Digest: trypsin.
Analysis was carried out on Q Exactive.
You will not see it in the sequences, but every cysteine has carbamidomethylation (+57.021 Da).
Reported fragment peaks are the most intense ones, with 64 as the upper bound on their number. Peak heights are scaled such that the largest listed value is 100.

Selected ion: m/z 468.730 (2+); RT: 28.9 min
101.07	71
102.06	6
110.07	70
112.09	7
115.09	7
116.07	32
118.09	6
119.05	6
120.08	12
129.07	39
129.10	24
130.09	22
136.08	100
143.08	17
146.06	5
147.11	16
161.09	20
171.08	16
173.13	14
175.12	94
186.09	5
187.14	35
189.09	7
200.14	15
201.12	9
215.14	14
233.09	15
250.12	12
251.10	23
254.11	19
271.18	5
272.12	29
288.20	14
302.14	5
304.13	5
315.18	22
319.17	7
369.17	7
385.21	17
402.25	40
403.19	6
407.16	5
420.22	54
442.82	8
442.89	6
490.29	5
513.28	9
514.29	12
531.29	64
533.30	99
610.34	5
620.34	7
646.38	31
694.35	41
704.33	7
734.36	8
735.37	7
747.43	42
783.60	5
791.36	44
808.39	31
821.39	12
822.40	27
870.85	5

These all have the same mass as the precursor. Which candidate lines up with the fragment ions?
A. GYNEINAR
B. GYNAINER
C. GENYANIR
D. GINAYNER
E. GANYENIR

The peptide is GANYENIR (E). The number of matched b and y ions is 1 for A, 2 for B, 3 for C, 1 for D and 7 for E.

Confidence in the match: 0.99
Interpreted peaks: a2 = 101.07 | Imm-E = 102.06 | Imm-R-NH3 = 112.09 | b2 = 129.07 | Imm-Y = 136.08 | y1 = 175.12 | y2-NH3 = 271.18 | y2 = 288.20 | y3-NH3 = 385.21 | y3 = 402.25 | internal-NYE = 407.16 | y4-H2O = 513.28 | y4 = 531.29 | y5 = 694.35 | y6-NH3 = 791.36 | y6 = 808.39